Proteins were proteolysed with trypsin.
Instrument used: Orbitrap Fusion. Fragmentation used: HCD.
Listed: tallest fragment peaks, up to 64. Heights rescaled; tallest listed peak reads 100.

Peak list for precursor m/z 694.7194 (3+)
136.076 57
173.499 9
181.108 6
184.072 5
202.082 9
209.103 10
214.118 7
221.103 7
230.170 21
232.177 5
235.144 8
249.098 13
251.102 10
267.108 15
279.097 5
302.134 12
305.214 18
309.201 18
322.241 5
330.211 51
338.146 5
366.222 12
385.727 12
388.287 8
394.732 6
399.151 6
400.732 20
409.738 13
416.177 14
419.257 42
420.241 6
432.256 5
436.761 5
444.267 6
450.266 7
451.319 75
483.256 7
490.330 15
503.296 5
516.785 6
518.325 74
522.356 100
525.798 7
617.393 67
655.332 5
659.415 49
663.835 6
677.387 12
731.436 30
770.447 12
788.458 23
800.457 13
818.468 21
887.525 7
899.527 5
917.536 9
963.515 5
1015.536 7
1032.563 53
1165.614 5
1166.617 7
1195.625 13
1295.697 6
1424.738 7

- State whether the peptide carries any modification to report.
  Yes. Modification entry: a TMTpro tag on the N-terminus and a TMTpro tag on K13.

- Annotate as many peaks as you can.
  451.32 → y1 +K(tmtpro)
522.36 → y2 +A
659.42 → y3 +H
330.21 → y3 2+
788.46 → y4 +E
394.73 → y4 2+
887.53 → y5 +V
444.27 → y5 2+
525.80 → y6 2+ +Y
1165.61 → y7 +D
419.26 → b1 +(tmtpro)-N
518.33 → b2 +V
617.39 → b3 +V
731.44 → b4 +N
818.47 → b5 +S
917.54 → b6 +V
1032.56 → b7 +D
1195.63 → b8 +Y
770.45 → y4-H2O
385.73 → y4-H2O 2+
800.46 → b5-H2O
899.53 → b6-H2O
1015.54 → b7-NH3
490.33 → a2
181.11 → internal-HA-CO
184.07 → internal-NS-H2O
202.08 → internal-NS
209.10 → internal-HA
214.12 → internal-VN
249.10 → internal-EH-H2O
251.10 → internal-DY-CO
267.11 → internal-EH
279.10 → internal-DY
302.13 → internal-SVD
338.15 → internal-EHA
416.18 → internal-NSVD
136.08 → imm(Y)
305.21 → cleaved tag
1166.62 → y7 isotope

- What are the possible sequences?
  (tmtpro)-NVVNSVDYVEHAK(tmtpro)
Assignment confidence: confident

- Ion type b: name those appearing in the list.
  b1, b2, b3, b4, b5, b6, b7 and b8.

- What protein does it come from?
  Syntaxin-2 (Stx2, P50279), residues 237 to 249; it is shared, with other genes numbering 1.

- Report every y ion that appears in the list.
  y1, y2, y3, y4, y5, y6 and y7.